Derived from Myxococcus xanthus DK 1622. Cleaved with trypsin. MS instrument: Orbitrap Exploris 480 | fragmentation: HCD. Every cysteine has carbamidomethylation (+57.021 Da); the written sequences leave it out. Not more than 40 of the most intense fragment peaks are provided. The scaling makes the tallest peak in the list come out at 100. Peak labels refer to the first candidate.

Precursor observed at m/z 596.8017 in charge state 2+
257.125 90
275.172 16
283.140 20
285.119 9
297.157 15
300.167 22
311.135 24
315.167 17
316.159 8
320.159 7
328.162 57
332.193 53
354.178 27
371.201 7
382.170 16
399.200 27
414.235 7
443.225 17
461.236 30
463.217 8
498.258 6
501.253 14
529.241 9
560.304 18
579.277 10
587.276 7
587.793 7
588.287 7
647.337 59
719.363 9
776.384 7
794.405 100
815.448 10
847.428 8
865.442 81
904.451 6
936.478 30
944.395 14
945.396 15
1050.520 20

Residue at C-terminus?
Q = glutamine.

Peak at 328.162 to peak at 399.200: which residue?
The gap amounts to 71.038; the matching residue is alanine (A) at residue mass 71.037.

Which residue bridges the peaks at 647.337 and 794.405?
Observed difference: 147.068. Matching residue: phenylalanine (F). Residue mass: 147.068.

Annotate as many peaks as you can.
275.172 y2; 332.193 y3; 461.236 y4; 560.304 y5; 647.337 y6; 794.405 y7; 865.442 y8; 936.478 y9; 1050.520 y10; 257.125 b3; 328.162 b4; 399.200 b5; 315.167 y3-NH3; 443.225 y4-H2O; 847.428 y8-H2O; 311.135 b4-NH3; 382.170 b5-NH3; 529.241 b6-NH3; 300.167 a4; 371.201 a5; 587.793 precursor-H2O(2+); 588.287 precursor-NH3(2+); 414.235 int VEGK; 463.217 int FSVE

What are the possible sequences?
AANAAFSVEGKQ (secure)

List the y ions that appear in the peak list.
y2, y3, y4, y5, y6, y7, y8, y9 and y10.

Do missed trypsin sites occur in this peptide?
Yes, 1; the enzyme did not cut after K11.

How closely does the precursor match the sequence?
The deviation from the calculated m/z of 596.8015 is +0.4 ppm.

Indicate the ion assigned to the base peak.
m/z 794.405 is identified as y7, representing the last 7 residues (FSVEGKQ), charge 1+.